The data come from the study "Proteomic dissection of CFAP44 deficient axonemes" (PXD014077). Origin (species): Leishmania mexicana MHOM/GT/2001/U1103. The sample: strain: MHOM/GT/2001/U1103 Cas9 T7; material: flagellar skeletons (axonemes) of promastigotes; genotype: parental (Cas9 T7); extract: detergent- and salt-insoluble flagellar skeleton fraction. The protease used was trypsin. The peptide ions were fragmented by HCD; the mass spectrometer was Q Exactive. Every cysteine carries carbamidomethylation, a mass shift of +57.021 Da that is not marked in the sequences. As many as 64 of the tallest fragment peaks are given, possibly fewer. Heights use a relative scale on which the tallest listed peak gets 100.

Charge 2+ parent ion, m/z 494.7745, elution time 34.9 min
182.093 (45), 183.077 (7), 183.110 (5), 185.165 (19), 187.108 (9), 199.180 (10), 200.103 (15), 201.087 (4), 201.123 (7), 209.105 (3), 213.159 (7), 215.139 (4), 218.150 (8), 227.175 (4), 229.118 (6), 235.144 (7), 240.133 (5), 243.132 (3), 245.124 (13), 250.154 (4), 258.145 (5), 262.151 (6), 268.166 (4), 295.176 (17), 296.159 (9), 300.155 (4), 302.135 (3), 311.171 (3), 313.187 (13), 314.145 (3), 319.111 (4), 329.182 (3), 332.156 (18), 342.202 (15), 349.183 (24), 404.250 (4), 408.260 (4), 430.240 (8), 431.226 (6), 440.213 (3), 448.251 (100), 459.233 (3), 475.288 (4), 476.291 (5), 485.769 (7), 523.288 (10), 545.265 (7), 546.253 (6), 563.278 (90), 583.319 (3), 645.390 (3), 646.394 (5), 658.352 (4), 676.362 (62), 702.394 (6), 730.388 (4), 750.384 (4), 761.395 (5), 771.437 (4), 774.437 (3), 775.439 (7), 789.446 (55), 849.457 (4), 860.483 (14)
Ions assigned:
- y2 +SR, 262.151
- y3 +S, 349.183
- y4 +V, 448.251
- y5 +D, 563.278
- y6 +L, 676.362
- y7 +L, 789.446
- y8 +A, 860.483
- b2 +QA, 200.103
- b3 +L, 313.187
- y2-NH3, 245.124
- y3-NH3, 332.156
- y4-H2O, 430.240
- y4-NH3, 431.226
- y5-H2O, 545.265
- y5-NH3, 546.253
- y6-H2O, 658.352
- y7-H2O, 771.437
- b2-H2O, 182.093
- b2-NH3, 183.077
- b3-H2O, 295.176
- b3-NH3, 296.159
- b4-H2O, 408.260
- b5-H2O, 523.288
- precursor-H2O 2+, 485.769
- int. VS, 187.108
- int. LL-CO, 199.180
- int. LD-CO, 201.123
- int. LL, 227.175
- int. LD, 229.118
- int. DVS, 302.135
- int. LLD, 342.202
Possible identities: {"QALLDVSSR": "99%"}
PTMs: none
Formula: C41H73N13O15
Backbone bonds with an ion: 7 of 8
Observed mass: 987.534 Da
Stretches of unproven order: S8-R9